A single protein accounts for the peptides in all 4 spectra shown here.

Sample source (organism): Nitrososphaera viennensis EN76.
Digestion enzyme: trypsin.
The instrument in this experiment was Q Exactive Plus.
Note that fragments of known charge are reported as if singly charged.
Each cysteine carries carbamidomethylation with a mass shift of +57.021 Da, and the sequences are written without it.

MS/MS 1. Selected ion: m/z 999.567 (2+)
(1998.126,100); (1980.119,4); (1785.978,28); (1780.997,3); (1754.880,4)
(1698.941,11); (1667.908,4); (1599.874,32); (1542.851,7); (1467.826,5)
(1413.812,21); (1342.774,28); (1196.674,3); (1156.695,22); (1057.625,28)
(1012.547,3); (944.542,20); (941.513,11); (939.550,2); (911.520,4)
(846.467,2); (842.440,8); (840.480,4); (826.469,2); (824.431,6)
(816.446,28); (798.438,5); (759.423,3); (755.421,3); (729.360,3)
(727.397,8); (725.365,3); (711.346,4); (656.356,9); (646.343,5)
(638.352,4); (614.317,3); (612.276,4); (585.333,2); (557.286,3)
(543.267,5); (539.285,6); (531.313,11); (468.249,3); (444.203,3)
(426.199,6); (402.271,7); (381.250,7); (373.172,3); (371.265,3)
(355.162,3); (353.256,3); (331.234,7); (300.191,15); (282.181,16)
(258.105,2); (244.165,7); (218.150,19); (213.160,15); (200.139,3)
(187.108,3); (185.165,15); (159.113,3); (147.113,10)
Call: LVSVGEAWVLKGLDEALAK, probability 99%
Peak annotations: y1 +K 147.113, y2 +A 218.150, y3 +L 331.234, y4 +A 402.271, y5 +E 531.313, y6 +D 646.343, y7 +L 759.423, y8 +G 816.446, y9 +K 944.542, y10 +L 1057.625, y11 +V 1156.695, y12 +W 1342.774, y13 +A 1413.812, y14 +E 1542.851, y15 +G 1599.874, y16 +V 1698.941, y17 +S 1785.978, b2 +LV 213.160, b3 +S 300.191, b7 656.356, b8 +W 842.440, b9 +V 941.513, b14 1467.826, b16 +EA 1667.908, b17 +L 1780.997, y2-H2O 200.139, y8-H2O 798.438, b3-H2O 282.181, b4-H2O 381.250, b7-H2O 638.352, b8-H2O 824.431, a2 185.165, precursor 1998.126, internal VS-CO 159.113, internal VS 187.108, internal SVGE 373.172

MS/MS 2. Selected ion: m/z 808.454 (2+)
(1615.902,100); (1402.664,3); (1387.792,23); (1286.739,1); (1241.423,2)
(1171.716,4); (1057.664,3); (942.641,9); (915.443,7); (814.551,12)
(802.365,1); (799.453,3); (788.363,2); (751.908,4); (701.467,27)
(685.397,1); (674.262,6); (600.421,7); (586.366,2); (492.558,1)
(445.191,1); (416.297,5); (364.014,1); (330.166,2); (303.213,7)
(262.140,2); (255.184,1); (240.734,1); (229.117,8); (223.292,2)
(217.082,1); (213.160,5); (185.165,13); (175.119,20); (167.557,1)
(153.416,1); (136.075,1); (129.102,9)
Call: LDTDNDKITALIKR, probability 99%
Peak annotations: y1 +R 175.119, y2 +K 303.213, y3 +I 416.297, y5 +AL 600.421, y6 +T 701.467, y7 +I 814.551, y8 +K 942.641, y9 +D 1057.664, y10 +N 1171.716, y10++ 586.366, y11 +D 1286.739, y12 +T 1387.792, y13++ +D 751.908, b2 +LD 229.117, b3 +T 330.166, b4 +D 445.191, b6 +ND 674.262, b7 +K 802.365, b8 +I 915.443, y12-H2O++ 685.397, precursor-H2O++ 799.453, precursor 1615.902, internal DT 217.082

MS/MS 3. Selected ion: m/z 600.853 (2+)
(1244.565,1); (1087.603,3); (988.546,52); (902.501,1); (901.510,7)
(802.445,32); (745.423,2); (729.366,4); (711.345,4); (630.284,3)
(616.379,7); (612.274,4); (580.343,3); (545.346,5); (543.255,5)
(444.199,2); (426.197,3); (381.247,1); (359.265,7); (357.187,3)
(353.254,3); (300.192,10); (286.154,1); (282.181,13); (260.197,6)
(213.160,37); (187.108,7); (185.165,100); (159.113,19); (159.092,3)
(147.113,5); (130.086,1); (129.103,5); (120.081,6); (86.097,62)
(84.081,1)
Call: LVSVGEAWVLK, probability 99%
Peak annotations: y1 +K 147.113, y2 +L 260.197, y3 +V 359.265, y4 +W 545.346, y5 +A 616.379, y6 +E 745.423, y7 +G 802.445, y8 +V 901.510, y9 +S 988.546, b2 +LV 213.160, b3 +S 300.192, y1-H2O 129.103, y1-NH3 130.086, b3-H2O 282.181, b4-H2O 381.247, a2 185.165, internal VS-CO 159.113, internal VS 187.108, internal WV 286.154, imm K-NH3 84.081, imm L/I 86.097, imm W 159.092

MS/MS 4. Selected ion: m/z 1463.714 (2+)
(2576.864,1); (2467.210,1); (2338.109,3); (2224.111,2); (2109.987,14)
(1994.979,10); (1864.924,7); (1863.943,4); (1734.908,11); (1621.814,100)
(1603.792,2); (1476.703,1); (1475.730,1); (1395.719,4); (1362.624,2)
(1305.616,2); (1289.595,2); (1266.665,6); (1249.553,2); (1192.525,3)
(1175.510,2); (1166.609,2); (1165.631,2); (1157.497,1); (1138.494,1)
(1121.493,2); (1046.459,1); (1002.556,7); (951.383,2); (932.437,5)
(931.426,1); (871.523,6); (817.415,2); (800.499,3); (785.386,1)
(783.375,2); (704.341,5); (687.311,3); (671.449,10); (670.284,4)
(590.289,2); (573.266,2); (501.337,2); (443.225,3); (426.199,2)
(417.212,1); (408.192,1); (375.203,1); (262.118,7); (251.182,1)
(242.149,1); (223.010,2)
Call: FNLSGANLDMELPEETYMAEGLQIIK, probability 99%
Peak annotations: y4 501.337, y6 +GL 671.449, y7 +E 800.499, y8 +A 871.523, y9 +M 1002.556, y10 +Y 1165.631, y11 +T 1266.665, y12 +E 1395.719, y14 +PE 1621.814, y15 +L 1734.908, y16 +E 1863.943, y17 +M 1994.979, y18 +D 2109.987, b2 +FN 262.118, b3 +L 375.203, b6 +SGA 590.289, b7 +N 704.341, b8 +L 817.415, b9 +D 932.437, b11 +ME 1192.525, b12 +L 1305.616, y14-H2O 1603.792, b6-NH3 573.266, b7-NH3 687.311, b10-NH3 1046.459, b11-NH3 1175.510, internal LQ 242.149

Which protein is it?
Peptidyl-prolyl cis-trans isomerase (NVIE_012080, A0A060HPH9).

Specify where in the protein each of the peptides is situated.
LVSVGEAWVLK (39-49), LVSVGEAWVLKGLDEALAK (39-57), LDTDNDKITALIKR (143-156), FNLSGANLDMELPEETYMAEGLQIIK (167-192).

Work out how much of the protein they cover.
59 out of 245 residues (24%).